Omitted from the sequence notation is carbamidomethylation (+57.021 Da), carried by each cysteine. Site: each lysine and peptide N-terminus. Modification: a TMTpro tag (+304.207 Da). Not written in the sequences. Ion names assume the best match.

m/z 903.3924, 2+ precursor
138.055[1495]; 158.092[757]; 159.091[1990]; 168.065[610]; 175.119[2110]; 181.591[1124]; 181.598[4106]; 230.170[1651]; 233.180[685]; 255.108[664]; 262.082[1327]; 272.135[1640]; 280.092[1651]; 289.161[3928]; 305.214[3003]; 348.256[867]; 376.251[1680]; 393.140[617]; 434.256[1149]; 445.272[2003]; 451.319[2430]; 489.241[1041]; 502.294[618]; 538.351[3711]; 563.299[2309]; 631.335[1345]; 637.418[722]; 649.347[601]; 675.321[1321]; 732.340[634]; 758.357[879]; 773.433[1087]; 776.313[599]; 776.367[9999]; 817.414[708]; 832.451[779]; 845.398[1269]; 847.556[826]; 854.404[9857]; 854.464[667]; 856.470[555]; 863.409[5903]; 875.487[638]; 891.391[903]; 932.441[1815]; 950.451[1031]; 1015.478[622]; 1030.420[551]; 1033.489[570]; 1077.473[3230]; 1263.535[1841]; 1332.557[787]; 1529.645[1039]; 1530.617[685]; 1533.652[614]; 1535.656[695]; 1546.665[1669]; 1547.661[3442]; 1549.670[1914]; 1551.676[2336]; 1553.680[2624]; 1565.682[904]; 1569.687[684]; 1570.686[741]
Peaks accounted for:
- 175.119: y1
- 289.161: y2
- 489.241: y4
- 675.321: y5
- 776.367: y6
- 891.391: y7
- 1077.473: y8
- 1263.535: y10
- 376.251: b1
- 1030.420: b6
- 158.092: y1-NH3
- 272.135: y2-NH3
- 758.357: y6-H2O
- 1332.557: y11-H3PO4
- 445.272: b2-H3PO4
- 502.294: b3-H3PO4
- 631.335: b4-H3PO4
- 817.414: b5-H3PO4
- 932.441: b6-H3PO4
- 1033.489: b7-H3PO4
- 348.256: a1
- 854.404: prec-H3PO4^2+
- 159.091: immonium W
- 305.214: tag ion
Peptide matches:
1) AS[Phospho]GEWDTWAENR (confidence 0.99)
Modifications: phosphorylation on S2; Calculated mass: 1804.7742 Da; Precursor mass error: -2.2 ppm; Intensity explained: 48%; Bonds covered: 9 of 11; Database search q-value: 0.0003; From protein: SH3 domain-containing protein 19 (Sh3d19, Q91X43)

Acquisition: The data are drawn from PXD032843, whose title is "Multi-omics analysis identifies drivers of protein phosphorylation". The sample comes from Mus musculus. Sample details: strain: Collaborative Cross strains (mixed in multiplex); material: heart; treatment: fasted 6 hours; extract: Fe-NTA phosphopeptide enrichment; multiplexed samples: male and female mice of 58 Collaborative Cross strains plus pooled reference. Proteins were proteolysed with trypsin. Note that fragmentation was by HCD.